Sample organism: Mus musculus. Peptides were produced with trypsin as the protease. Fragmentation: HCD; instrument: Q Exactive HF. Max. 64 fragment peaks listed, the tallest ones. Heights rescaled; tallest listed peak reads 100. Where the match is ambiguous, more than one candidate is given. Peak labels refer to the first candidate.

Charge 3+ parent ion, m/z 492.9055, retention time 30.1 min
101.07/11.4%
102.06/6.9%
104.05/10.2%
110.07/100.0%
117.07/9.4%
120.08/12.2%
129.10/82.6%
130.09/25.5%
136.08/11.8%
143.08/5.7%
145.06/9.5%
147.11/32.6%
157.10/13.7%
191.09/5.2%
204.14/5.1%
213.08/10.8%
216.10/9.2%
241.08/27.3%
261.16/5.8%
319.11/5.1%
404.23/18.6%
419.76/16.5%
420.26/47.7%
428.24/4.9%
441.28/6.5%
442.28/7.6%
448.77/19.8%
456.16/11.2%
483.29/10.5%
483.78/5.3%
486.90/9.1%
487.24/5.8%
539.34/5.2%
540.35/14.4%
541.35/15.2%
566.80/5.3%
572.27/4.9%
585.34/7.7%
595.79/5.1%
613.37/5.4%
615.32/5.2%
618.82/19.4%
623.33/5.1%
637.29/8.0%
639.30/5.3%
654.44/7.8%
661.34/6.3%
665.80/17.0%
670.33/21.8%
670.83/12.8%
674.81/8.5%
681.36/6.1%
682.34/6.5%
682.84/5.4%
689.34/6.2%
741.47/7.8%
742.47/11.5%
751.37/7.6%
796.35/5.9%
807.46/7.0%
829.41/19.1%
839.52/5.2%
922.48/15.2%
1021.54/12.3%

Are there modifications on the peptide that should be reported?
No, there is none to report.

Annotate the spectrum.
imm Q 101.07
imm H 110.07
imm F 120.08
y1-H2O+ 129.10
y1-NH3+ 130.09
y1+ 147.11
y2+ 204.14
a2+ 213.08
int(SQ) 216.10
b2+ 241.08
y3+ 261.16
int(CSQ) 319.11
y8++ 404.23
b4+ 456.16
precursor-H2O+++ 486.90
y11-NH3++ 566.80
y12++ 618.82
b12++ 637.29
b13++ 665.80
y13++ 670.33
y8+ 807.46
y9+ 922.48
y10+ 1021.54

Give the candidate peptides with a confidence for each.
#1 HCSQVDSVRGFGGK 99%

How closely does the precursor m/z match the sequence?
Computed m/z 492.9053, giving +0.5 ppm error.

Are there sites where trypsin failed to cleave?
It contains 1, located after R9.